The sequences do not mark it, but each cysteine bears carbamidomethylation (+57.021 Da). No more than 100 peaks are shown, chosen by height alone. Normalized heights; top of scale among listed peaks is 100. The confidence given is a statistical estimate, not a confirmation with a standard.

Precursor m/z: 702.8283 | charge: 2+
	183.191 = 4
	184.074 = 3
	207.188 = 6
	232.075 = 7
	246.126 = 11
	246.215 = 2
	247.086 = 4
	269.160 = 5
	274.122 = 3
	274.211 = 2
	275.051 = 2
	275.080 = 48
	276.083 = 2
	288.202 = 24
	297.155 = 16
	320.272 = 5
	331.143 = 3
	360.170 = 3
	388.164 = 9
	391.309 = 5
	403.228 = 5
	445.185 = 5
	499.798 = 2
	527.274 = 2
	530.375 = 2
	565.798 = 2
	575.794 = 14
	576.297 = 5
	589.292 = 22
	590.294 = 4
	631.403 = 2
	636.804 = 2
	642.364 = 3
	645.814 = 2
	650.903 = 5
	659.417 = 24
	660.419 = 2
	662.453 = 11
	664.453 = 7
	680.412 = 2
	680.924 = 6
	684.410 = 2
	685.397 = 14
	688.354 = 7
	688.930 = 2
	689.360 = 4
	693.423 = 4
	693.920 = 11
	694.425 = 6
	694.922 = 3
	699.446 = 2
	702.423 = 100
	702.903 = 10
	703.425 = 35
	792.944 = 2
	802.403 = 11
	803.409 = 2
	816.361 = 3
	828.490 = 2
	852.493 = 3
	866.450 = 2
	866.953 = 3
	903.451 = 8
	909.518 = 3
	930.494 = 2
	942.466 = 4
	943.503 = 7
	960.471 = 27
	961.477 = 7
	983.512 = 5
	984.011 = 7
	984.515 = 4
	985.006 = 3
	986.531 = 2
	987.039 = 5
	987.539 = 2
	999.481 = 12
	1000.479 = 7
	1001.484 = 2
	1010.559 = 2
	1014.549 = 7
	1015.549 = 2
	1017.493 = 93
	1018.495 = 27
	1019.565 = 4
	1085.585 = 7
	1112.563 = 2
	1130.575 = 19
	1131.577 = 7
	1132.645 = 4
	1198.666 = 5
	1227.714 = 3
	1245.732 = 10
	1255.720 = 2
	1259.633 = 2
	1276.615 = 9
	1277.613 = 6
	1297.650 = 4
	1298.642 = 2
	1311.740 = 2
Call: [Carbamyl]-ACIGGTNVGEDIR
Estimated confidence: firm
Other possibilities: nothing close
Formula: C55H93N19O22S
Monoisotopic mass: 1403.6463 Da
Mass error: -3.0 ppm
Precursor neutral mass: 1403.642 Da
Residues the ladder does not order: G9-E10, I12-R13
What each peak is:
ion	m/z
y2	288.202
y3	403.228
y5	589.292
y6	688.354
y7	802.403
y8	903.451
y9	960.471
y10	1017.493
y11	1130.575
y11^2	565.798
y12^2	645.814
b2	275.080
b3	388.164
b4	445.185
b8	816.361
y9-18	942.466
y10-18	999.481
y11-18	1112.563
y12-18^2	636.804
a2	247.086
a3	360.170
internal-CI-28	246.126
internal-CI	274.122
internal-CIG	331.143
b2 iso1	276.083
y5 iso1	590.294
y6 iso1	689.360
y7 iso1	803.409
y9 iso1	961.477
y10-18 iso1	1000.479
y10-18 iso2	1001.484
y10 iso1	1018.495
y11 iso1	1131.577

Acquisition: In terms of species, the sample is from Homo sapiens. Sample conditions: strain: BT-474; material: cultured breast cancer cells; extract: full proteome, hydrophilic strong anion exchange fractionation; fraction: 8. Fragmentation used: HCD.